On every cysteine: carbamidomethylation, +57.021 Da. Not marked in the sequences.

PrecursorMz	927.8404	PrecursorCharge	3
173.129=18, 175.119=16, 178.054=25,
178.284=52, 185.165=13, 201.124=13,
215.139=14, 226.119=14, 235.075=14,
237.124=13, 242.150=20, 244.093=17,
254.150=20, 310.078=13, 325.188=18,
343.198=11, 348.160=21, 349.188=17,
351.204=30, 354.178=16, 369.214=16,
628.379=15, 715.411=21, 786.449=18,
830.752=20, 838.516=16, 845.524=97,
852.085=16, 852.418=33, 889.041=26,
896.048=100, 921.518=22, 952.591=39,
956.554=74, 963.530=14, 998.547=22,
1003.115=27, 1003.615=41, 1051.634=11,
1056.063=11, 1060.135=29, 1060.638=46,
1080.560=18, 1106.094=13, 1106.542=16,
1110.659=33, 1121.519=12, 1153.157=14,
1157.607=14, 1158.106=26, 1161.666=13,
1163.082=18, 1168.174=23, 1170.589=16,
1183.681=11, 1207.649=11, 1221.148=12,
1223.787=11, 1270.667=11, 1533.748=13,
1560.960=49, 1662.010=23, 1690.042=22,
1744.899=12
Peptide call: MSIQDTDSITPQQLINIRPVIASIK
Chance of being right: 60%
Assignments: y4-17^2 = 201.124, internal PQQ = 354.178, y15^2 = 845.524, y16^2 = 896.048, y17^2 = 952.591, y21^2 = 1161.666, y11 = 1223.787, y15 = 1690.042

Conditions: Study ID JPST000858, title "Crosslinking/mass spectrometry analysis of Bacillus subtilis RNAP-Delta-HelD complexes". Sulfo-SDA photo-crosslinking, SDS-PAGE band excision, in-gel digestion, StageTip desalting; 10% injected directly, 90% SEC-fractionated (Superdex Peptide); C18 nanoLC, Orbitrap Fusion Lumos DDA, HCD, charge 3-7+. Recorded for this sample: organism: Bacillus subtilis; material: purified RNA polymerase complex; genotype: RNAP from helD and rpoE (delta) deletion strain; treatment: HelD added; extract: SEC-enriched crosslinked peptides; fraction: SEC fraction 5. Protease used: trypsin. Acquired on Orbitrap Fusion Lumos.